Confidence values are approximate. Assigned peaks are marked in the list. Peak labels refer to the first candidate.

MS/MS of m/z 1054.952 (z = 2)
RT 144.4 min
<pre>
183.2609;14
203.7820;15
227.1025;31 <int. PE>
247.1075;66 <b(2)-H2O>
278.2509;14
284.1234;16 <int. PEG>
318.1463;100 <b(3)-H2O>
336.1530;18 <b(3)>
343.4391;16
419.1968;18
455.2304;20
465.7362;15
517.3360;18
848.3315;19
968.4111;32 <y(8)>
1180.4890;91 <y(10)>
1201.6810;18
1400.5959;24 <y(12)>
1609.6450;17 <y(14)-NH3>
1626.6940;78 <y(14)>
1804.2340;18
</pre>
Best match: YTAFPEGYPN[+0.9840]YEVEDGEK
Confidence: 0.90
Modifications: deamidation on N10
Chemical formula: C96H129N19O35
Theoretical neutral mass: 2107.8898 Da
Explained intensity: 72%
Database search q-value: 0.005
From protein: Uncharacterized protein (AWC38_SpisGene4534, A0A2B4SQ90)
Residues: 294-311
Species: Stylophora pistillata

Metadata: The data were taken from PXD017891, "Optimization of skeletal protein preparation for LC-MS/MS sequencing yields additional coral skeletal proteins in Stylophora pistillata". The biological material was derived from Stylophora pistillata. Conditions of this sample: material: skeleton organic matrix; extract: water-insoluble organic matrix (ISOM). enzyme=trypsin. Instrument used: Orbitrap Fusion Lumos.